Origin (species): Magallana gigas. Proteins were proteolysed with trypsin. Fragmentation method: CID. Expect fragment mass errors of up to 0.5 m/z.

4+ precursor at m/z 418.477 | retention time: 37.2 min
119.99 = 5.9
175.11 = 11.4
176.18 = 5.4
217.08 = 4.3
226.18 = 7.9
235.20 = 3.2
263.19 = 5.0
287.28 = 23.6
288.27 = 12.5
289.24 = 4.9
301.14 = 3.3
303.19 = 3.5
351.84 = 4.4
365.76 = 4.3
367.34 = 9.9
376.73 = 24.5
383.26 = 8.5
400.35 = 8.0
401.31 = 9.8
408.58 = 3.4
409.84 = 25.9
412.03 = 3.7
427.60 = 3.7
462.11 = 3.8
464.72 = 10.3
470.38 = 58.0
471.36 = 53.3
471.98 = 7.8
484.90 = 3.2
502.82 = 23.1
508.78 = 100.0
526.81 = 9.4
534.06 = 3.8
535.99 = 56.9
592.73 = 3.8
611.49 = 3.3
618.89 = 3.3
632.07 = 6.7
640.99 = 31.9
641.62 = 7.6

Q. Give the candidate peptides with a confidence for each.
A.
1. FDKPIEVRPGDEIR, 99%

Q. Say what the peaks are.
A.
  175.11 y(1)
  235.20 a(2)
  263.19 b(2)
  365.76 b(6)^2+
  400.35 y(3)-NH3
  470.38 y(12)^3+ or b(4)-H2O
  508.78 y(13)^3+
  526.81 y(9)-H2O^2+
  535.99 y(9)^2+
  640.99 y(11)^2+

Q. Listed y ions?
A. y1, y9, y11 and y13.

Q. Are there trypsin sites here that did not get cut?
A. None were missed.

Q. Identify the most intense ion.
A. m/z 508.78 is identified as y(13)^3+, representing the last 13 residues (DKPIEVRPGDEIR), charge 3+.

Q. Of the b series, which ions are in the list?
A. b2 and b6.